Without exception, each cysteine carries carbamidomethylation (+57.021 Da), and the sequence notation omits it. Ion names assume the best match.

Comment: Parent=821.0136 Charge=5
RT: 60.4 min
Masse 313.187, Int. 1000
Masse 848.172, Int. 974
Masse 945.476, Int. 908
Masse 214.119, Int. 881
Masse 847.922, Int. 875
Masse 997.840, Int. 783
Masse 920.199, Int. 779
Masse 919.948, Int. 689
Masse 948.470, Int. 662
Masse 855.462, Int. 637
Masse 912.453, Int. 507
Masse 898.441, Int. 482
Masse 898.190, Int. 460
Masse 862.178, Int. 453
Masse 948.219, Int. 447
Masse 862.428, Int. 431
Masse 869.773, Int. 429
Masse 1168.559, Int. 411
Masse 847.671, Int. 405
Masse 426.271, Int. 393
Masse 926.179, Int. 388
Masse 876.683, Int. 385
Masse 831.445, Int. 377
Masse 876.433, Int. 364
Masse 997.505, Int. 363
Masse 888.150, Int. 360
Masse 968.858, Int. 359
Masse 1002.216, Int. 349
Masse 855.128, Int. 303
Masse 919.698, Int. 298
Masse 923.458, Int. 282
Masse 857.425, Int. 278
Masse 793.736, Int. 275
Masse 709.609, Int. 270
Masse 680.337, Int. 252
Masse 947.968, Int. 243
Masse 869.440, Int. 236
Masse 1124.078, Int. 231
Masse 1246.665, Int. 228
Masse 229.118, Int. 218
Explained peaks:
1124.078 y19²⁺
869.440 y22³⁺
912.453 y23³⁺
945.476 y24³⁺
997.505 y26³⁺
214.119 b2
313.187 b3
426.271 b4
1168.559 b14
869.773 y22³⁺+i
997.840 y26³⁺+i
Best hit: VNVLSSGGPGGDAGVVEDLMTQVAHLKDELEVTHAHYQK
Estimated confidence: 0.60

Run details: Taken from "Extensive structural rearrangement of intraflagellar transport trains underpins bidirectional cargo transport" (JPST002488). The biological material was derived from Chlamydomonas reinhardtii. Experimental condition: strain: CC-4422 (dhc1b-3, mt+); genotype: dhc1b-3 temperature-sensitive dynein-2 heavy chain mutant; material: cilia; treatment: 34 °C for 10 hours, in situ DSSO cross-linking; medium: Tris-acetate-phosphate (TAP); extract: DSSO cross-linked peptides, size exclusion chromatography fraction; fraction: SEC B2. The digest was prepared with trypsin. Note that the instrument was Orbitrap Eclipse.